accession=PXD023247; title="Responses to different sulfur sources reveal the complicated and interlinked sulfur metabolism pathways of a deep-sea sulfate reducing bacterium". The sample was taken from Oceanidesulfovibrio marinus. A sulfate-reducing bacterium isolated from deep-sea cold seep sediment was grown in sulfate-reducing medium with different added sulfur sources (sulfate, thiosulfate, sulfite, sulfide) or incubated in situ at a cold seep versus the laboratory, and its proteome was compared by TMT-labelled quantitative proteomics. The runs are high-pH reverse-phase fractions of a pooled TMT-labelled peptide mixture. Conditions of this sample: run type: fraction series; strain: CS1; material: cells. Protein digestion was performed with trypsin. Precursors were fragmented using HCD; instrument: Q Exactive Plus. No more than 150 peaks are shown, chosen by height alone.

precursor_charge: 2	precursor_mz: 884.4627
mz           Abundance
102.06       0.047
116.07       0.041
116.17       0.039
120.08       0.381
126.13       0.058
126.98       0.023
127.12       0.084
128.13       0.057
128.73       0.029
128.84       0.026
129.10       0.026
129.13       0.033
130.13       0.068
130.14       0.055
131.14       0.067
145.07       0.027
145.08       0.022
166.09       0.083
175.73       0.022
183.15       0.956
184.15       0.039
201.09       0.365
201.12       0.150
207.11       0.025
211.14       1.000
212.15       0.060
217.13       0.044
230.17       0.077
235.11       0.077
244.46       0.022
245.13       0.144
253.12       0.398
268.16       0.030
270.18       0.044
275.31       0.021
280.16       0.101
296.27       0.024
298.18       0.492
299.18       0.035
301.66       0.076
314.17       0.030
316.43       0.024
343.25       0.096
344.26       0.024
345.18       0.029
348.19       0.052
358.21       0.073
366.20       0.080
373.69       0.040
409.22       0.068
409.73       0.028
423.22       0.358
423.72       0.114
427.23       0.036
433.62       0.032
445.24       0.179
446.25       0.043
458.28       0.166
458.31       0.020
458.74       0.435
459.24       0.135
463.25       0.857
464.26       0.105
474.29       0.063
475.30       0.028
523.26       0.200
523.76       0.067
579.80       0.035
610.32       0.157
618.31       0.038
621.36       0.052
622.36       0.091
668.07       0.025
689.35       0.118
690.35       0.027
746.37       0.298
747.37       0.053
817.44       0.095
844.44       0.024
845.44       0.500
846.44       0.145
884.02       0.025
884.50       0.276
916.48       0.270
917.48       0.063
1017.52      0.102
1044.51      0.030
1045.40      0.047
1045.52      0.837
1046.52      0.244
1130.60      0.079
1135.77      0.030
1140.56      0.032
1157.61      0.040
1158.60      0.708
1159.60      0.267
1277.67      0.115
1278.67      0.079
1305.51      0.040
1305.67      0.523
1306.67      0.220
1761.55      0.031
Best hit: (tmt)-LDC(cam)AGVAELFPLSF - 99%
Precursor error: -0.4 ppm; Share of listed intensity explained: 80%; Bond coverage: 13 of 13; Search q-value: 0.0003; Source protein: 3-phosphoshikimate 1-carboxyvinyltransferase (E8L03_09665, A0ABX6NGL2); Organism: Oceanidesulfovibrio marinus; Measured neutral mass: 1766.911 Da; Peptide ends: one end was not made by the enzyme
Fragment ions:
102.06,imm E
120.08,imm F
126.13,tag reporter
127.12,tag reporter
128.13,tag reporter
129.13,tag reporter
130.13,tag reporter
130.14,tag reporter
131.14,tag reporter
166.09,y1
183.15,int PL-CO
184.15,int PL-CO isotope
201.09,int AE
201.12,int LS
211.14,int PL
212.15,int PL isotope
217.13,int FP-CO
230.17,whole tag
235.11,y2-H2O
245.13,int FP
253.12,y2
280.16,int PLS-H2O
298.18,int PLS
299.18,int PLS isotope
314.17,int AEL
343.25,b1
344.26,b1 isotope
348.19,y3-H2O
358.21,int LFP
366.20,y3
445.24,y4-H2O
446.25,y4-H2O isotope
458.28,b2
463.25,y4
464.26,y4 isotope
610.32,y5
618.31,b3
689.35,b4
690.35,b4 isotope
746.37,b5
747.37,b5 isotope
817.44,a6
845.44,b6
846.44,b6 isotope
916.48,b7
917.48,b7 isotope
1017.52,a8
1045.52,b8
1046.52,b8 isotope
1130.60,a9
1158.60,b9
1159.60,b9 isotope
1277.67,a10
1278.67,a10 isotope
1305.67,b10
1306.67,b10 isotope